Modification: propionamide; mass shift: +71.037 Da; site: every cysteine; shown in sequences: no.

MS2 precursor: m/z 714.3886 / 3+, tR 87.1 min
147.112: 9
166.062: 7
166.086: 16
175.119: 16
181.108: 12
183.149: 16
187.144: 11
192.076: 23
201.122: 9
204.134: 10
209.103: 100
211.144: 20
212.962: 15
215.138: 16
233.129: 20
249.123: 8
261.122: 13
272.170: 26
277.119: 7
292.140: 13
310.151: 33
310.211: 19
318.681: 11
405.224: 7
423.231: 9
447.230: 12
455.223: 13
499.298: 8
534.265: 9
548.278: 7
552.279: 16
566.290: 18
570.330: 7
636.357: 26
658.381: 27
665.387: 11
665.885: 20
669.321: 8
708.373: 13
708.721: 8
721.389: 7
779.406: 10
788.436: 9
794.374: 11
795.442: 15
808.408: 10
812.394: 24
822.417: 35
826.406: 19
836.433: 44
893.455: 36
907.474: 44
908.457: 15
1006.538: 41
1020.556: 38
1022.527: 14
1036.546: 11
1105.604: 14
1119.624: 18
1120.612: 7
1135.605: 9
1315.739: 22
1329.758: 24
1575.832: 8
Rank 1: AHTLEPYPLVIAGE(me)HNIPR (confidence 0.40); AHTLE(me)PYPLVIAGEHNIPR (confidence 0.35)
Positional isomers that this scan does not fully resolve.
Fragment matches for the first candidate: 175.119 is y1 +R, 272.170 is y2 +P, 499.298 is y4 +NI, 636.357 is y5 +H, 318.681 is y5++, 779.406 is y6 +E(me), 836.433 is y7 +G, 907.474 is y8 +A, 1020.556 is y9 +I, 1119.624 is y10 +V, 1329.758 is y12 +PL, 665.387 is y12++, 795.442 is y14++ +PY, 209.103 is b2 +AH, 310.151 is b3 +T, 423.231 is b4 +L, 552.279 is b5 +E, 812.394 is b7 +PY, 455.223 is b8++ +P, 1022.527 is b9 +L, 292.140 is b3-H2O, 405.224 is b4-H2O, 534.265 is b5-H2O, 794.374 is b7-H2O, 181.108 is a2, 183.149 is internal-PL-CO, 187.144 is internal-TL-CO, 211.144 is internal-PL, 215.138 is internal-TL, 233.129 is internal-PY-CO, 261.122 is internal-PY, 310.211 is internal-PLV, 570.330 is internal-PYPLV

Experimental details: Source organism: Bos taurus. The sample: strain: German Holstein; material: kidney cortex and medulla; medium: total mixed ration, 15% crude protein. The digest was prepared with trypsin. Mass spectrometer: Q Exactive HF.